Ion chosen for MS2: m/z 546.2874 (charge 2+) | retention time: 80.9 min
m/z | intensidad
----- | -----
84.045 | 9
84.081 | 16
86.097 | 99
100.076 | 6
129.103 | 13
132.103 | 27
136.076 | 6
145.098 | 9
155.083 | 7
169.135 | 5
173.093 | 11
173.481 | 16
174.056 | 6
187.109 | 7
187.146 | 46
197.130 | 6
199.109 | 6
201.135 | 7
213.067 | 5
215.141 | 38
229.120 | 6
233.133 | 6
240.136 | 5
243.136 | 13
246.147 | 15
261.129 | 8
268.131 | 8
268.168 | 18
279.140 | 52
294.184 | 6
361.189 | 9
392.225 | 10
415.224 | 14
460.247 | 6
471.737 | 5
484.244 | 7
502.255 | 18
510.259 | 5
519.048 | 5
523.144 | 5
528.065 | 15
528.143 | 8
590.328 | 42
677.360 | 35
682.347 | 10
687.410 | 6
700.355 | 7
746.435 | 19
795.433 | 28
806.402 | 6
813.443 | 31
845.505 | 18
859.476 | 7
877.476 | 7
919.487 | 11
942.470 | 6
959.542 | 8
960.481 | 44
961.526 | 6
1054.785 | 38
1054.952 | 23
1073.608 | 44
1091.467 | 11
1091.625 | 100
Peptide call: ATLESPTIM(ox)L
ID confidence: very high
PTMs: oxidation on M9
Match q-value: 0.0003
Protein: VWFA and cache domain-containing protein 1 (CACHD1, Q5VU97)
Organism: Homo sapiens
Precursor neutral mass: 1090.560 Da
Order not fixed by the main ion series: A1-T2, P6-T7
Assigned peaks: y1 at 132.103, y2 at 279.140, y3 at 392.225, y5 at 590.328, y6 at 677.360, y7 at 806.402, y8 at 919.487, b2 at 173.093, b4 at 415.224, b5 at 502.255, b7 at 700.355, b8 at 813.443, b9 at 960.481, y2-CH4SO at 215.141, y2-H2O at 261.129, b2-H2O at 155.083, b3-H2O at 268.168, b5-H2O at 484.244, b7-H2O at 682.347, b8-H2O at 795.433, b9-H2O at 942.470, a2 at 145.098, int(PT) at 199.109, int(LE) at 243.136, Imm-E-H2O at 84.045, Imm-L/I at 86.097

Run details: The origin of the sample is Homo sapiens. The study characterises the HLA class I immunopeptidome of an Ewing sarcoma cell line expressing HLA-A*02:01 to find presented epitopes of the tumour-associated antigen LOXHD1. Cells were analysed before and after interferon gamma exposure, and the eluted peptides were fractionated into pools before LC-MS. The sample: run type: fraction series; strain: SK-N-MC expressing HLA-A*02:01; material: cells; health: Ewing sarcoma; treatment: untreated; extract: HLA class I peptides (bb7.2 immunoprecipitation); fraction: 7. Prep note: protease digestion skipped. Measured on Orbitrap Fusion.